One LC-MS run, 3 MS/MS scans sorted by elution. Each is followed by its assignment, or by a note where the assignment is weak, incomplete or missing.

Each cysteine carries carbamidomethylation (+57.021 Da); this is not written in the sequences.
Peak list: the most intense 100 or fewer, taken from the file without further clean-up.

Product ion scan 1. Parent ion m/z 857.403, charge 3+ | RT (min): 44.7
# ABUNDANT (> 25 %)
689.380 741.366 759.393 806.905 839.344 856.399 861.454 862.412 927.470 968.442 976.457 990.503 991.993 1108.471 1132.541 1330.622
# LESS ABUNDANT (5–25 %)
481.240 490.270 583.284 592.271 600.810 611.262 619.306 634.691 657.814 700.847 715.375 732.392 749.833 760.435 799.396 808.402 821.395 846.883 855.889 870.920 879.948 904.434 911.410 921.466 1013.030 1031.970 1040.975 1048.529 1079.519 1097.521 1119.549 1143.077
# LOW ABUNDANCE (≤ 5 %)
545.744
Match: STSTLEIQPSRAS[+79.9663]PTSDIESVER
Confidence in the match: 75%
Also possible: STSTLEIQPS[+79.9663]RASPTSDIESVER (10%)
Too few site-determining ions to place the modification firmly.
Fragment annotation for the leading candidate:
  490.270 y(4)
  619.306 y(5) +E
  1132.541 y(10)
  1097.521 y(19)++
  732.392 b(7)
  600.810 b(11)++
  862.412 b(16)++
  976.457 b(18)++ +DI
  1040.975 b(19)++ +E
  715.375 y(6)-NH3
  806.905 y(15)-H3PO4++
  846.883 y(15)-H2O++
  1048.529 y(19)-H3PO4++
  870.920 b(17)-H3PO4++
  911.410 b(17)-NH3++
  927.470 b(18)-H3PO4++
  991.993 b(19)-H3PO4++
  1031.970 b(19)-H2O++

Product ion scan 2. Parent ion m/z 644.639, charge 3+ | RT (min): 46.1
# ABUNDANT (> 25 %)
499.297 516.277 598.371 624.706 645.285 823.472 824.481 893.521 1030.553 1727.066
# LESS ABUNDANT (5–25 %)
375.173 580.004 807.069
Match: TDGFAEAIHS[+79.9663]PQVAGVPR
Confidence in the match: 55%
Fragment annotation:
  499.297 y(5)
  598.371 y(6) +V
  823.472 y(8) +PQ
  824.481 y(8) M+1

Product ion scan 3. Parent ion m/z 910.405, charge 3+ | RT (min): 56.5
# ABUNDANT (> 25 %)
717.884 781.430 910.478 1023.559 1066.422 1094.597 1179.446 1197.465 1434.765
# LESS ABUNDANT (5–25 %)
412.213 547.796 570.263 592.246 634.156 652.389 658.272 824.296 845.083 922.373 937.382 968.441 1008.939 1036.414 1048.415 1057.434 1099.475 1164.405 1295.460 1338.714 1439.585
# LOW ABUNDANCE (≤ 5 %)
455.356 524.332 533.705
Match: RQESS[+79.9663]SS[+79.9663]LEMPSGVALEEGAHVLR
Confidence in the match: 25%
Also possible: RQESS[+79.9663]S[+79.9663]SLEMPSGVALEEGAHVLR (20%); RQES[+79.9663]SSS[+79.9663]LEMPSGVALEEGAHVLR (15%); RQESSS[+79.9663]S[+79.9663]LEMPSGVALEEGAHVLR (15%)
Too few site-determining ions to place the modification firmly.
Fragment annotation for the leading candidate:
  524.332 y(4)
  652.389 y(6) +GA
  781.430 y(7) +E
  1023.559 y(9) +LE
  1094.597 y(10) +A
  547.796 y(10)++
  1434.765 y(14)
  717.884 y(14)++
  1164.405 b(9)
  1295.460 b(10) +M
  570.263 b(5)-H3PO4
  824.296 b(7)-H3PO4
  937.382 b(8)-H3PO4
  1066.422 b(9)-H3PO4
  533.705 b(9)-H3PO4++
  1197.465 b(10)-H3PO4

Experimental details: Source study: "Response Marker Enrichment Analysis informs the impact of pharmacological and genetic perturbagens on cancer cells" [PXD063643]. Organism of origin: Homo sapiens. This study builds and validates an enrichment method, Response Marker Enrichment Analysis, for inferring the effects of drugs on cancer cells from proteomics data. In this phosphoproteomics set, three acute myeloid leukaemia cell lines (P31/FUJ, MV4-11, HL-60) were treated with cytarabine for 2, 6 or 24 hours or left as controls, in triplicate, to build compound activity marker signatures. Sample conditions: strain: MV4-11; material: acute myeloid leukaemia cell line cells; health: acute myeloid leukaemia; treatment: cytarabine; dose: 2 µM; time: 6 h; extract: phosphopeptide enrichment (TiO2). Proteins were subjected to digestion with trypsin. Instrument = Q Exactive.